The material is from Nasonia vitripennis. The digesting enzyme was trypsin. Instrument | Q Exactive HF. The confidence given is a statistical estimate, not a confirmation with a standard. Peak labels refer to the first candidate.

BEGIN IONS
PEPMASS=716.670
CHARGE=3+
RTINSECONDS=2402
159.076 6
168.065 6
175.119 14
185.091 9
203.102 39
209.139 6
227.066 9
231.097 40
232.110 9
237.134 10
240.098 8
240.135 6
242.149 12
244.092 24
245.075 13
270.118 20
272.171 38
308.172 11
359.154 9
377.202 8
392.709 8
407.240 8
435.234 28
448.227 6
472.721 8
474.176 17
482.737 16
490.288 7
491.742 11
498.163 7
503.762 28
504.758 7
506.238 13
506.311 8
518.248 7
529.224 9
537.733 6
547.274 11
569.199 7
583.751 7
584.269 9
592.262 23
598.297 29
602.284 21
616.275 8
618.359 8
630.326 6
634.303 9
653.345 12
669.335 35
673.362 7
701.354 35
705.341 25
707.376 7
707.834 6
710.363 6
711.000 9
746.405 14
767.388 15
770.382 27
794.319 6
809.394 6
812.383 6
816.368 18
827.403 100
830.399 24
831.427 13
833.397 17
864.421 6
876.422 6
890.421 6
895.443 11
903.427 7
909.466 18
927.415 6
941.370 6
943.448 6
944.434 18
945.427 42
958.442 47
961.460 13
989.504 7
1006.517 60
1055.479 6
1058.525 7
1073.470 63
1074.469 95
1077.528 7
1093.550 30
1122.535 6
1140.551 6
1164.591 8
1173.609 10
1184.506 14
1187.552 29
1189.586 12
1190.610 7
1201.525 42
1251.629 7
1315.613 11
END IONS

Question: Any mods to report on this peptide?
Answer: No reportable modification.

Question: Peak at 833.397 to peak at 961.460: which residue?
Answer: The step is 128.063; glutamine (Q) has residue mass 128.059 and matches it.

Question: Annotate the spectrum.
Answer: 270.118 = y2 +HN; 506.238 = y4 +HV; 634.303 = y5 +Q; 705.341 = y6 +A; 833.397 = y7 +Q; 961.460 = y8 +Q; 602.284 = b6; 701.354 = b7 +V; 830.399 = b8 +E; 945.427 = b9 +D; 1074.469 = b10 +E; 537.733 = b10++; 1187.552 = b11 +L; 1315.613 = b12 +Q; 890.421 = b16++; 816.368 = y7-NH3; 944.434 = y8-NH3; 472.721 = y8-NH3++; 584.269 = b6-H2O; 812.383 = b8-H2O; 927.415 = b9-H2O; 529.224 = b10-NH3++; 673.362 = a7; 711.000 = p-NH3+++; 244.092 = internal GGE

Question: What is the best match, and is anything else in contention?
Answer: {"RGGETTVEDELQQAQHVHN": "90%"}
Likely co-fragmented peptide: LGHVVM[Oxidation]GGQSASPYQQLTEK/3 at m/z 716.02, with 308.172 = b3; 377.202 = y3; 407.240 = b4; 490.288 = y4; 506.311 = b5; 653.345 = b6; 710.363 = b7; 746.405 = y6; 767.388 = b8; 895.443 = b9; 909.466 = y7; 1006.517 = y8; 1093.550 = y9; 1140.551 = b12; 1164.591 = y10